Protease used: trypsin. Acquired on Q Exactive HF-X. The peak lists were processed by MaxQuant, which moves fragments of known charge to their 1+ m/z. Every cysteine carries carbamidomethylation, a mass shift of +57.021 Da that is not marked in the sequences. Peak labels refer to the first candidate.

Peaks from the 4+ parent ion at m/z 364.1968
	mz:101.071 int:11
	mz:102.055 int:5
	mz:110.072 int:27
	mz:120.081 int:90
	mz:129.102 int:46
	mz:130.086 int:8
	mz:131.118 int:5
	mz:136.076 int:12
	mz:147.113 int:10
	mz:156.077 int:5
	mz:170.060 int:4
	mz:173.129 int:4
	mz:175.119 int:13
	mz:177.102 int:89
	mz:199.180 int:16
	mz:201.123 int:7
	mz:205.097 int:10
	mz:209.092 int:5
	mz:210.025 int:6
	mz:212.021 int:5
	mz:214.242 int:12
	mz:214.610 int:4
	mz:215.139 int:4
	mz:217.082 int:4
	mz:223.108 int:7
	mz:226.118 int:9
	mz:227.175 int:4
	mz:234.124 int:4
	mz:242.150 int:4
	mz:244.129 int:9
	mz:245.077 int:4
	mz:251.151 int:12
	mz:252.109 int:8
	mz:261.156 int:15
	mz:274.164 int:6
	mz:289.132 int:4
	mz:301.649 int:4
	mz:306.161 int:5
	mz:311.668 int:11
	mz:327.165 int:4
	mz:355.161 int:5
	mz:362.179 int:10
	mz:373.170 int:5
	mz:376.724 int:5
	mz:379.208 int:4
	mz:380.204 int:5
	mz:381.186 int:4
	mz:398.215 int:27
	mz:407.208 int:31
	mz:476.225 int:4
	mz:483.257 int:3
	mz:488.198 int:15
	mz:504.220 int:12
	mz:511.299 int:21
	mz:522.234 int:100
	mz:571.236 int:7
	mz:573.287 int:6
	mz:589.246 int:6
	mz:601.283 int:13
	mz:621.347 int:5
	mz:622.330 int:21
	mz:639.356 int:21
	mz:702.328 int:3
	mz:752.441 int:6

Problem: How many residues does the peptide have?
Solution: Peptide length = 12 residues.

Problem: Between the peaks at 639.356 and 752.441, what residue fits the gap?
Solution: The residue mass of leucine or isoleucine (L/I) is 113.084, which matches the gap of 113.085.

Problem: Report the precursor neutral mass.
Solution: From (m/z − 1.00728) × 4 we get 1452.758 Da.

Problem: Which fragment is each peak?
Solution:
101.071 → immonium Q
102.055 → immonium E
110.072 → immonium H
129.102 → y1-H2O
130.086 → y1-NH3
147.113 → y1
217.082 → b2
244.129 → y2-NH3
261.156 → y2
311.668 → y5-NH3(2+)
327.165 → b3-H2O
355.161 → int(DKE-H2O)
373.170 → int(DKE)
376.724 → y6(2+)
379.208 → int(QLH)
380.204 → y3-H2O
381.186 → y3-NH3
398.215 → y3
488.198 → int(DKED)
511.299 → y4
571.236 → b5-H2O
589.246 → b5
622.330 → y5-NH3
639.356 → y5
702.328 → b6
752.441 → y6

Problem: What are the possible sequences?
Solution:
1) TDKEDIIQLHNK 0.99

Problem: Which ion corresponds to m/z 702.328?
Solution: The ion b6 gives the peak at m/z 702.328; it corresponds to the first 6 residues (TDKEDI), charge 1+.